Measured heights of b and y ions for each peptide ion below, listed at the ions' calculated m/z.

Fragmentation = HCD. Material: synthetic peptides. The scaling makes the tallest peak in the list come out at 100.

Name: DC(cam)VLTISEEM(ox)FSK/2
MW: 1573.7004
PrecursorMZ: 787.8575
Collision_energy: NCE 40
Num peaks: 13
147.1128 13 y_1
234.1448 18 y_2
276.0649 100 b_2
375.1333 28 b_3
381.2133 17 y_3
488.2173 2 b_4
528.2487 8 y_4
657.2913 6 y_5
786.3339 3 y_6
873.3658 10 y_7
986.4500 3 y_8
1087.4976 4 y_9
1200.5817 2 y_10

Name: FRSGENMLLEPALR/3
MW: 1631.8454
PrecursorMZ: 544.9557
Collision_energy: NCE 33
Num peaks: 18
175.1190 14 y_1
228.6501 13 y_4²⁺
288.2030 3 y_2
304.1768 2 b_2
346.1616 3 b_6²⁺
359.2401 6 y_3
411.6818 7 b_7²⁺
456.2929 100 y_4
468.2238 2 b_8²⁺
577.2729 6 b_5
585.3355 37 y_5
691.3158 40 b_6
698.4196 70 y_6
811.5036 12 y_7
822.3563 42 b_7
935.4404 18 b_8
1048.5244 3 b_9
1177.5670 1 b_10

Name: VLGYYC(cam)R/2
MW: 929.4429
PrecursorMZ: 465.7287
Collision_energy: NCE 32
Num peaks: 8
175.1190 5 y_1
213.1598 10 b_2
270.1812 3 b_3
335.1496 2 y_2
498.2129 10 y_3
661.2762 7 y_4
718.2977 100 y_5
831.3818 19 y_6

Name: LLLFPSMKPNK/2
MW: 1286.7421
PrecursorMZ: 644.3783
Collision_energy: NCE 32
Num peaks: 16
147.1128 12 y_1
227.1754 100 b_2
261.1557 10 y_2
340.2595 37 b_3
358.2085 26 y_3
401.2180 29 y_7²⁺
474.7522 8 y_8²⁺
486.3035 6 y_4
487.3279 2 b_4
531.2943 2 y_9²⁺
587.8363 2 y_10²⁺
617.3439 8 y_5
704.3760 8 y_6
801.4287 91 y_7
948.4971 26 y_8
1061.5812 16 y_9

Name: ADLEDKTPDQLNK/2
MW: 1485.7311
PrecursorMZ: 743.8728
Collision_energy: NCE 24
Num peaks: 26
147.1128 13 y_1
187.0713 4 b_2
261.1557 23 y_2
300.1554 14 b_3
374.2398 8 y_3
429.1980 16 b_4
472.2640 4 y_8²⁺
502.2984 28 y_4
529.7775 8 y_9²⁺
544.2249 23 b_5
557.2566 7 b_10²⁺
594.2988 11 y_10²⁺
617.3253 3 y_5
650.8408 100 y_11²⁺
672.3199 13 b_6
708.3542 11 y_12²⁺
714.3781 58 y_6
773.3676 44 b_7
815.4258 45 y_7
943.5208 22 y_8
985.4473 26 b_9
1058.5476 31 y_9
1113.5059 10 b_10
1187.5902 11 y_10
1226.5900 15 b_11
1340.6328 8 b_12

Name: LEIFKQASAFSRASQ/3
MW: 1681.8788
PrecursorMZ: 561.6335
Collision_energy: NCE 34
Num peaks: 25
147.0764 13 y_1
234.1084 6 y_2
243.1339 100 b_2
305.1456 1 y_3
348.1772 6 y_6²⁺
356.2180 10 b_3
461.2467 9 y_4
548.2787 57 y_5
590.8071 29 y_11²⁺
631.3813 2 b_5
664.3413 16 y_12²⁺
689.8775 1 b_12²⁺
695.3471 66 y_6
720.8834 14 y_13²⁺
759.4399 4 b_6
766.3842 41 y_7
785.4046 11 y_14²⁺
830.4771 3 b_7
853.4163 43 y_8
917.5091 2 b_8
924.4534 47 y_9
988.5462 2 b_9
1052.5120 42 y_10
1180.6069 8 y_11
1327.6753 2 y_12

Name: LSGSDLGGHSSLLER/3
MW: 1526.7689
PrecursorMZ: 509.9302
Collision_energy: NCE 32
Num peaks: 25
175.1190 24 y_1
201.1234 39 b_2
258.1448 1 b_3
304.1616 9 y_2
345.1768 5 b_4
417.2456 10 y_3
421.2299 21 y_7²⁺
449.7407 12 y_8²⁺
460.2038 5 b_5
478.2514 37 y_9²⁺
530.3297 7 y_4
534.7935 46 y_10²⁺
592.3069 20 y_11²⁺
617.3617 19 y_5
635.8229 20 y_12²⁺
664.3337 74 y_13²⁺
704.3937 45 y_6
707.8497 100 y_14²⁺
841.4526 15 y_7
898.4741 17 y_8
955.4955 50 y_9
998.4537 2 b_11
1068.5796 5 y_10
1111.5378 1 b_12
1183.6066 2 y_11

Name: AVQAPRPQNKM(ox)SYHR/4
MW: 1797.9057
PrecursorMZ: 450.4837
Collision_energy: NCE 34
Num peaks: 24
156.5926 3 y_2²⁺
171.1128 48 b_2
175.1190 69 y_1
281.6403 1 y_4²⁺
299.1714 13 b_3
312.1779 20 y_2
355.1580 10 y_5²⁺
419.2054 10 y_6²⁺
444.8912 7 y_10³⁺
475.2412 23 y_3
477.2421 24 y_11³⁺
496.5856 6 b_13³⁺
500.9211 28 y_12³⁺
543.6073 4 y_13³⁺
562.2732 100 y_4
588.7826 8 y_9²⁺
666.8331 7 y_10²⁺
709.3086 34 y_5
715.3595 94 y_11²⁺
750.8781 20 y_12²⁺
814.9073 1 y_13²⁺
837.4036 3 y_6
951.4465 1 y_7
1176.5579 4 y_9

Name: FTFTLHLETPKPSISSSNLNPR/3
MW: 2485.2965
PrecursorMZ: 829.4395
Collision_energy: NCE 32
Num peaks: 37
175.1190 2 y_1
249.1234 24 b_2
272.1717 14 y_2
386.2146 7 y_3
396.1918 2 b_3
497.2395 7 b_4
586.3069 25 y_11²⁺
610.3235 4 b_5
613.3416 9 y_5
650.3544 6 y_12²⁺
698.8808 9 y_13²⁺
700.3737 14 y_6
747.3824 18 b_6
749.4046 8 y_14²⁺
750.3983 2 b_13²⁺
787.4057 30 y_7
813.9259 7 y_15²⁺
860.4665 14 b_7
870.4680 16 y_16²⁺
874.4377 74 y_8
938.9974 32 y_17²⁺
987.5218 22 y_9
989.5091 17 b_8
995.5394 9 y_18²⁺
1046.0632 11 y_19²⁺
1074.5538 33 y_10
1090.5568 18 b_9
1119.5975 11 y_20²⁺
1170.1213 2 y_21²⁺
1171.6066 100 y_11
1187.6095 1 b_10
1299.7015 4 y_12
1315.7045 4 b_11
1396.7543 18 y_13
1497.8020 5 y_14
1626.8446 5 y_15
1739.9286 2 y_16

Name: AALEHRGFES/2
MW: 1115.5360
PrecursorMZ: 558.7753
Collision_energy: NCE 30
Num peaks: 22
106.0499 6 y_1
143.0815 31 b_2
235.0925 4 y_2
256.1656 28 b_3
339.6877 2 b_6²⁺
366.6748 19 y_6²⁺
368.1985 8 b_7²⁺
385.2082 9 b_4
431.1961 15 y_7²⁺
441.7327 25 b_8²⁺
487.7382 93 y_8²⁺
506.2540 100 b_9²⁺
522.2671 9 b_5
523.2567 63 y_9²⁺
595.2834 22 y_5
678.3682 8 b_6
732.3423 80 y_6
861.3849 73 y_7
882.4581 6 b_8
974.4690 42 y_8
1011.5007 4 b_9
1045.5061 4 y_9

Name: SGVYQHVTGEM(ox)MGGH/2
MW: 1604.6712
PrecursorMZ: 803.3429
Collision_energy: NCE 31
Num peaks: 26
156.0768 100 y_1
213.0982 41 y_2
244.1292 52 b_3
270.1197 44 y_3
401.1602 28 y_4
407.1925 21 b_4
535.2511 16 b_5
536.2209 25 y_10²⁺
548.1956 13 y_5
600.2502 8 y_11²⁺
603.2664 5 b_11²⁺
672.3100 56 b_6
681.7819 28 y_12²⁺
731.3161 8 y_13²⁺
734.2596 26 y_7
835.3073 74 y_8
872.4261 20 b_8
929.4476 8 b_9
934.3757 44 y_9
1058.4901 15 b_10
1071.4346 48 y_10
1199.4932 8 y_11
1205.5255 8 b_11
1336.5660 5 b_12
1393.5875 5 b_13
1450.6090 10 b_14

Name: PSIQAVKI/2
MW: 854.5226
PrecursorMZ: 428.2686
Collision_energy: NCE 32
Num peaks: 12
132.1019 34 y_1
185.0921 77 b_2
260.1969 100 y_2
298.1761 20 b_3
359.2653 22 y_3
426.2347 50 b_4
430.3024 23 y_4
497.2718 93 b_5
558.3610 32 y_5
596.3402 27 b_6
671.4450 28 y_6
758.4771 74 y_7